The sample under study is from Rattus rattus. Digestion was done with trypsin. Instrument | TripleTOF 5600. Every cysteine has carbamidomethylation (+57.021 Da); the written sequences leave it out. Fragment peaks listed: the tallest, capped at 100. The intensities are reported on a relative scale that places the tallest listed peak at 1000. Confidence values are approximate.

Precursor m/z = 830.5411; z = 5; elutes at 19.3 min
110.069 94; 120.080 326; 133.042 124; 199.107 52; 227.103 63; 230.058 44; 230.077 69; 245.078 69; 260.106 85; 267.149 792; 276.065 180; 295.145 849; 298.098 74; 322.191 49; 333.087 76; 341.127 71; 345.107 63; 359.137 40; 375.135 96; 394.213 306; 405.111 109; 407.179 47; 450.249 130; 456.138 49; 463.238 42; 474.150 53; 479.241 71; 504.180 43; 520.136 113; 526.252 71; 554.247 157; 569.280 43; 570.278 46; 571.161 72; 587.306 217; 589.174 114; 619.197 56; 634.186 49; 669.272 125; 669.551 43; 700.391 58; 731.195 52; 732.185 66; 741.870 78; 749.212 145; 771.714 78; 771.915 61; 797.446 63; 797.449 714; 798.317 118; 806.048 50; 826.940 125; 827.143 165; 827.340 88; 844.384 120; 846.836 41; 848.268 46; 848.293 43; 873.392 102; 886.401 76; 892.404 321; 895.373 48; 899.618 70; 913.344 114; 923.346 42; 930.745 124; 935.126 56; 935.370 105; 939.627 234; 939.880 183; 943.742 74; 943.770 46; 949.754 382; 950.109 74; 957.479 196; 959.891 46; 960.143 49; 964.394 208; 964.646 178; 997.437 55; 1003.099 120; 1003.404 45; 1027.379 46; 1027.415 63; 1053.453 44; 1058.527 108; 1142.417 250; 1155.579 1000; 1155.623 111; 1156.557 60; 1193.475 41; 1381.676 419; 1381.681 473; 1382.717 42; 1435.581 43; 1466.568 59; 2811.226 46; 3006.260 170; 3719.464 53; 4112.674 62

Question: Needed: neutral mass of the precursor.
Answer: M = (m/z − 1.00728) × 5 = 4147.669 Da.

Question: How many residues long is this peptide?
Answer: A total of 34 residues.

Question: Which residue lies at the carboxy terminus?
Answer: Arginine, written R.

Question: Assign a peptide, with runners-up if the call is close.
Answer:
* FFVCDEDNDCGDGSDEQEHLCHTPEPTCPLHQFR: 99%

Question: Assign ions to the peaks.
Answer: 110.069 -> H immonium; 120.080 -> F immonium; 199.107 -> int. TP; 227.103 -> int. PE; 230.077 -> int. DN; 245.078 -> int. DE; 260.106 -> int. VC; 267.149 -> a2; 276.065 -> int. CD; 295.145 -> b2; 298.098 -> int. CH; 322.191 -> y2; 333.087 -> int. DCG; 345.107 -> int. DND; 375.135 -> int. VCD; 394.213 -> b3; 405.111 -> int. CDE; 407.179 -> int. FVC; 450.249 -> y3; 474.150 -> int. DEDN; 479.241 -> y7 2+; 504.180 -> int. VCDE; 520.136 -> int. CDED; 526.252 -> a4; 554.247 -> b4; 569.280 -> y9-H2O 2+; 570.278 -> y4-NH3; 587.306 -> y4; 669.272 -> b5; 700.391 -> y5; 741.870 -> y12 2+; 771.714 -> y32 5+; 771.915 -> y32 5+ 13C; 797.446 -> y6; 798.317 -> b6; 806.048 -> y19 3+; 826.940 -> precursor-H2O 5+; 827.143 -> precursor-NH3 5+; 827.340 -> precursor-NH3 5+ 13C; 844.384 -> y20 3+; 873.392 -> y21 3+; 892.404 -> y22 3+; 913.344 -> b7; 923.346 -> b23 3+; 930.745 -> y23 3+; 949.754 -> y24 3+; 957.479 -> y7; 1003.099 -> y25 3+; 1027.379 -> b8; 1058.527 -> y8; 1142.417 -> b9; 1155.579 -> y9; 1381.676 -> y11